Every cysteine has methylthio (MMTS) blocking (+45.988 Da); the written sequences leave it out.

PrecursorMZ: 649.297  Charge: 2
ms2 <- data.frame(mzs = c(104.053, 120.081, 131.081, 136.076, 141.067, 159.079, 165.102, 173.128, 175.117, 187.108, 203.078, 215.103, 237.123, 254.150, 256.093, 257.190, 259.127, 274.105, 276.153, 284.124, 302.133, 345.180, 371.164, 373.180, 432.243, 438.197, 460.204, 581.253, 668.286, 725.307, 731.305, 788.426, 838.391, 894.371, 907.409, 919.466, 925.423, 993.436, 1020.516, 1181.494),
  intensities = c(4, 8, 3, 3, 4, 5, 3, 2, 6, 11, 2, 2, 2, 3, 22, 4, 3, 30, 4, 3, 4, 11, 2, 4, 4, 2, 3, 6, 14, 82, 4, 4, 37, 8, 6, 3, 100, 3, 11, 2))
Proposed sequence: ASDVSLGSCGVTR
Conf.: 0.99
Modifications: only the fixed ones
Chemical formula: C50H88N16O20S2
Theoretical neutral mass: 1296.5802 Da
Bonds covered: 8 of 12
Precursor neutral mass: 1296.579 Da
Residues whose order the peaks leave open: A1-S2, C9-T12
Annotation: {"y1": 175.117, "y5": 581.253, "y6": 668.286, "y7": 725.307, "y8": 838.391, "y9": 925.423, "b2": 159.079, "b3": 274.105, "b5": 460.204, "y9-H2O": 907.409, "b2-H2O": 141.067, "b3-H2O": 256.093, "a2": 131.081, "int. VS": 187.108, "int. DV": 215.103, "int. SDV-H2O": 284.124, "int. SDV": 302.133, "int. SLGS": 345.180}

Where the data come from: Biological source: Acipenser baerii. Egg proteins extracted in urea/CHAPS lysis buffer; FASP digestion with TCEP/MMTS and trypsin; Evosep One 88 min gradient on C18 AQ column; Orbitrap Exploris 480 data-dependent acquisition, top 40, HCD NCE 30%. The protease here was trypsin. Instrument | Orbitrap Exploris 480.